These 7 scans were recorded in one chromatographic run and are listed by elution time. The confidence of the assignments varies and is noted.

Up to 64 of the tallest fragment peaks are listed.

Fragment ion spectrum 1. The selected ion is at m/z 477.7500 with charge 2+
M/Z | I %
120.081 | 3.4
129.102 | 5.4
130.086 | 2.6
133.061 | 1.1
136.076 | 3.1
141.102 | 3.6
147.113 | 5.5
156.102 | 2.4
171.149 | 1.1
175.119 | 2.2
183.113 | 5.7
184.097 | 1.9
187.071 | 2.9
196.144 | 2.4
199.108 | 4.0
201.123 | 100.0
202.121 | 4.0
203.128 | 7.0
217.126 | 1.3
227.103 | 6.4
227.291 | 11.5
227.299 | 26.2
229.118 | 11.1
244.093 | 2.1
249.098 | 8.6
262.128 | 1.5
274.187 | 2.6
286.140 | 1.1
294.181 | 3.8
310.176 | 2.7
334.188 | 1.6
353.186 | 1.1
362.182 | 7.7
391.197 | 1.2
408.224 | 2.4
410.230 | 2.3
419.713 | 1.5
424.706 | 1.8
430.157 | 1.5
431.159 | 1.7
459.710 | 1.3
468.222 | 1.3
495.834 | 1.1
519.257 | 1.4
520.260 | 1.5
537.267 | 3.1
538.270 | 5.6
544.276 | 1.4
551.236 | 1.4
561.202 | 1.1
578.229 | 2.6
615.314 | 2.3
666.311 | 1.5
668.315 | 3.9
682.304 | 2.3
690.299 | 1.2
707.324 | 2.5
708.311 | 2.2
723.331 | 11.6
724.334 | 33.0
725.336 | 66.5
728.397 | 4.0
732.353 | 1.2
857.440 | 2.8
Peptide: PEIAYAYK (85%)
Explained peaks:
y1 +K: 147.113
y2 +Y: 310.176
y4 +YA: 544.276
y5 +A: 615.314
y6 +I: 728.397
y7 +E: 857.440
b2 +PE: 227.103
y1-H2O: 129.102
y1-NH3: 130.086
a2: 199.108
Y immonium: 136.076

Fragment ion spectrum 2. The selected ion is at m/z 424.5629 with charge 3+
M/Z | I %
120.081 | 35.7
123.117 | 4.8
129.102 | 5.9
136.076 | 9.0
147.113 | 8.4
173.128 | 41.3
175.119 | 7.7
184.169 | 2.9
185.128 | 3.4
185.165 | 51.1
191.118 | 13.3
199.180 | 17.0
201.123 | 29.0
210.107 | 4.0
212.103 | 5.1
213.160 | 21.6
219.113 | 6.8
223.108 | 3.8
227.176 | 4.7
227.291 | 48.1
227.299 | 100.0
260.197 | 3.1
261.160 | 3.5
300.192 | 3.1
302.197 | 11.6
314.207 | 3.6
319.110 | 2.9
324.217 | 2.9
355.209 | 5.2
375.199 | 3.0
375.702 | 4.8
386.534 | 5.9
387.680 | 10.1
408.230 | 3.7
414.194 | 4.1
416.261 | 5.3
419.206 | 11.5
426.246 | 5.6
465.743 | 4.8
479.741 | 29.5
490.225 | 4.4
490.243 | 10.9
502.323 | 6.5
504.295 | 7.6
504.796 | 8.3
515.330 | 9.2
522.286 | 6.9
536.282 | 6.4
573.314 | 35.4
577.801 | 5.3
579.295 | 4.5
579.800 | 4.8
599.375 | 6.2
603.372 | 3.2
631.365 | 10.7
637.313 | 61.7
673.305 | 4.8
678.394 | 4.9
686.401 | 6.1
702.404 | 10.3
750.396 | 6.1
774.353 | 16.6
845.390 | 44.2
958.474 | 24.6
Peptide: LSIIATD(-18.01)HTYR (45%); alternatively LSIIATDHT(-18.01)YR (40%)
Explained peaks, taking the likeliest candidate:
y1 +R: 175.119
y5: 673.305
y6 +T: 774.353
y6++: 387.680
y7 +A: 845.390
y8 +I: 958.474
y8++: 479.741
y9++ +I: 536.282
y10++ +S: 579.800
b2 +LS: 201.123
b3 +I: 314.207
b6 +IAT: 599.375
y7-H2O++: 414.194
a2: 173.128
Y immonium: 136.076

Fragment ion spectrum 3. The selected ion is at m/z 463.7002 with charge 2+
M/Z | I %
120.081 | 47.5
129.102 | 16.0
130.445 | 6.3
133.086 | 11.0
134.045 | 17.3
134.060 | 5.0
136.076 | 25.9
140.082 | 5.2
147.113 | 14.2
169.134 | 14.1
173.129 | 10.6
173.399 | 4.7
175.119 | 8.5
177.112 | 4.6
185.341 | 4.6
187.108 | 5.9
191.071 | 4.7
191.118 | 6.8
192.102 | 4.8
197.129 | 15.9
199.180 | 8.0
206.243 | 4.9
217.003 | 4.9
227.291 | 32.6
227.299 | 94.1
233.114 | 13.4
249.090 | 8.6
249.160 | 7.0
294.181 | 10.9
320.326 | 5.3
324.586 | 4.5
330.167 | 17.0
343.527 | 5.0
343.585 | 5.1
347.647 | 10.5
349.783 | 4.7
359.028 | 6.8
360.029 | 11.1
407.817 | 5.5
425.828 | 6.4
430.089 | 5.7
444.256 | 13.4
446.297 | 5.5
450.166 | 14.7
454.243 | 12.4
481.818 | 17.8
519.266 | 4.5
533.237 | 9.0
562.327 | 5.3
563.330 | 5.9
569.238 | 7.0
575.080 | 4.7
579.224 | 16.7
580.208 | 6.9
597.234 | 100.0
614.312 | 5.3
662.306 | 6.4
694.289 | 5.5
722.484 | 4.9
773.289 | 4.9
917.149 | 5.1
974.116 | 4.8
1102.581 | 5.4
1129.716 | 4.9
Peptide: M(+15.99)TSNFPVD (99%)
Explained peaks:
y1 +D: 134.045
y2 +V: 233.114
y3 +P: 330.167
b2 +M(+15.99)T: 249.090
b4 +SN: 450.166
b5 +F: 597.234
b6 +P: 694.289
b5-CH4SO: 533.237
b5-H2O: 579.224
b5-NH3: 580.208
a5: 569.238
F immonium: 120.081

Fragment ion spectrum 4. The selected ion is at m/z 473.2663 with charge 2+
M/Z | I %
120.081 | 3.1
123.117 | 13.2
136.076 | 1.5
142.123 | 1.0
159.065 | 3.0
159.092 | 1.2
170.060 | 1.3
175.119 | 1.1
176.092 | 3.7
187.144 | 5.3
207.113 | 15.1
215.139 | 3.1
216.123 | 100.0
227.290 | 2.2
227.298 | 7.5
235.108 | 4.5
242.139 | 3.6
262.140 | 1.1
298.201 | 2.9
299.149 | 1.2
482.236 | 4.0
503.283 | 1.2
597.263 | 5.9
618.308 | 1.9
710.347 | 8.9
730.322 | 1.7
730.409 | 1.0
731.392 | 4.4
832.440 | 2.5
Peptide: LTLDIQN(+0.98)K (85%)
Explained peaks:
y2 +N(+0.98)K: 262.140
y4 +IQ: 503.283
y5 +D: 618.308
y6 +L: 731.392
y7 +T: 832.440
b2 +LT: 215.139
a2: 187.144

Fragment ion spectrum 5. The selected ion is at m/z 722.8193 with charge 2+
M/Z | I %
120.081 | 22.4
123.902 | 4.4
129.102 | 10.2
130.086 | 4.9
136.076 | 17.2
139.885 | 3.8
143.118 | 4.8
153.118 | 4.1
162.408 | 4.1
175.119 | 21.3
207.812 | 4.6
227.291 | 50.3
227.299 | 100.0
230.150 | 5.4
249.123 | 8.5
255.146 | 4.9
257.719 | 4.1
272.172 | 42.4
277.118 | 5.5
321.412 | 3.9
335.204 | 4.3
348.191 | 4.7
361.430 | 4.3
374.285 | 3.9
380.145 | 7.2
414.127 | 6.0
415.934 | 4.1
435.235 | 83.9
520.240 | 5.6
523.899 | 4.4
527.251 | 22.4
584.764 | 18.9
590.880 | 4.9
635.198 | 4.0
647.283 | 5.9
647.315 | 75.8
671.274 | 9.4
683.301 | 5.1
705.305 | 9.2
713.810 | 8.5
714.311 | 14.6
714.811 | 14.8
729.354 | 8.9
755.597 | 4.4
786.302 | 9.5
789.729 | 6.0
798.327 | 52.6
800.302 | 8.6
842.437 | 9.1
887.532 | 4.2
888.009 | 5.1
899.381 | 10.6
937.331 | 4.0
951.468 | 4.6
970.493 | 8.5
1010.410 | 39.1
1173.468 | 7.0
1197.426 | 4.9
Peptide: FEDGVLDPDYPR, carrying a sodium ion in place of a proton (+21.982 Da) at an undetermined site (90%)
Explained peaks:
y1 +R: 175.119
y2 +P: 272.172
y3 +Y: 435.235
y5 +PD: 647.315
y10++: 584.764
b2 +FE: 277.118
b3 +D(+21.98): 414.127
b6 +GVL: 683.301
b7 +D: 798.327
b9 +PD: 1010.410
b10 +Y: 1173.468
y2-NH3: 255.146
a2: 249.123
precursor-H2O++: 713.810
precursor-NH3++: 714.311
F immonium: 120.081
Y immonium: 136.076
precursor-NH3++ isotope: 714.811

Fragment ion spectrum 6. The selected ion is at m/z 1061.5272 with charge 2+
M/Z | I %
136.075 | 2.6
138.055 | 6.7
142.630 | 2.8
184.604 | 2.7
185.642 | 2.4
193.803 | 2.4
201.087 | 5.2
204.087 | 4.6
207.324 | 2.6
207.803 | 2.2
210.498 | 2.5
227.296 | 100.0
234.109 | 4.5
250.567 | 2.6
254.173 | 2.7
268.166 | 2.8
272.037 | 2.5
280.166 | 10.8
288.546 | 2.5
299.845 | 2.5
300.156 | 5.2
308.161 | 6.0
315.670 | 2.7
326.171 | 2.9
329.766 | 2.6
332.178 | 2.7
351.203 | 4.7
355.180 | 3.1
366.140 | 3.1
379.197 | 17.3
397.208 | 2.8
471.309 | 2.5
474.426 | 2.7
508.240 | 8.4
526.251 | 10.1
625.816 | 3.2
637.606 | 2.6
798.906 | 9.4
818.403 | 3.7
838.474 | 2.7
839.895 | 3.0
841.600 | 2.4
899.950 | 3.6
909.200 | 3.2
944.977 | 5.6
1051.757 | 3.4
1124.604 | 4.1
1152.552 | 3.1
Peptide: EPVAEPDIM(+15.99)ATNGVVHVITN (80%); alternatively EPVAEP(+15.99)DIMATNGVVHVITN (5%)
Explained peaks, taking the likeliest candidate:
y2 +TN: 234.109
y8: 838.474
y11 +ATN: 1124.604
y15++: 798.906
b3 +EPV: 326.171
b4 +A: 397.208
b5 +E: 526.251
b18++: 944.977
b3-H2O: 308.161
b4-H2O: 379.197
b5-H2O: 508.240
internal-PVA: 268.166
internal-VAE: 300.156

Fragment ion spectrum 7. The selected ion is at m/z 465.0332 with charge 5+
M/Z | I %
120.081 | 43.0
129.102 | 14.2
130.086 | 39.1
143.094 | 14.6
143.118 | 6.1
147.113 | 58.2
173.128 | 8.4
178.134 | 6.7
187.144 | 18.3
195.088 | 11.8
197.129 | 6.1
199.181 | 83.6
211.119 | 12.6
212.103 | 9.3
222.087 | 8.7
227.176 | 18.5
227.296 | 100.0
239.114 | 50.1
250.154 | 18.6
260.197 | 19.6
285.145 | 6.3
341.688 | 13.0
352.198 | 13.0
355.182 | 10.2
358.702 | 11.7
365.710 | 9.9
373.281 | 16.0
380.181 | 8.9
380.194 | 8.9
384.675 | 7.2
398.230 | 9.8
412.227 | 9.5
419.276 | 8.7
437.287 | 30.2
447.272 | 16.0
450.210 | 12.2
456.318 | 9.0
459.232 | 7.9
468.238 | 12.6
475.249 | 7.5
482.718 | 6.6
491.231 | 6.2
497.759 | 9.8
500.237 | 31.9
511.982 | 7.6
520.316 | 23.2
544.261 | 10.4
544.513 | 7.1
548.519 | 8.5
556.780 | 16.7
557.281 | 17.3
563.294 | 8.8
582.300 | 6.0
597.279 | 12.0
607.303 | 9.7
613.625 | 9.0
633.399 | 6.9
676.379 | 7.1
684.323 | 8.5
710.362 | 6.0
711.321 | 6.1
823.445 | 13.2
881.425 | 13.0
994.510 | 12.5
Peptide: IITHPNFNGNTLDNDIMLIK, carrying a potassium ion in place of a proton (+37.956 Da) at an undetermined site (90%)
Explained peaks:
y1 +K: 147.113
y2 +I: 260.197
y3 +L: 373.281
y3++: 187.144
y8++: 500.237
y9++ +L: 556.780
y10++ +T: 607.303
b2 +II: 227.176
b6: 676.379
b7 +F: 823.445
b7++: 412.227
b9 +NG: 994.510
b9++: 497.759
y1-H2O: 129.102
y1-NH3: 130.086
y8-H2O++: 491.231
y12-NH3++: 684.323
b4-H2O: 447.272
a2: 199.181
internal-TH-CO: 211.119
internal-PN: 212.103
internal-TH: 239.114
internal-ITH: 352.198
internal-THPN: 450.210
F immonium: 120.081
y9++ isotope: 557.281

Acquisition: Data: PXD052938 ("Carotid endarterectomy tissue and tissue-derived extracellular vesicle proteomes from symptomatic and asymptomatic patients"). Sample origin: Homo sapiens. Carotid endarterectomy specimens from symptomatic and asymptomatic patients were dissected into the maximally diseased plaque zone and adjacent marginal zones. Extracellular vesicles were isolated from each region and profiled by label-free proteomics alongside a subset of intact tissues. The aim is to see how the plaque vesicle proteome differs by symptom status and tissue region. Peptides were generated by digestion with trypsin. How were the spectra acquired? On Orbitrap Exploris 480, using HCD.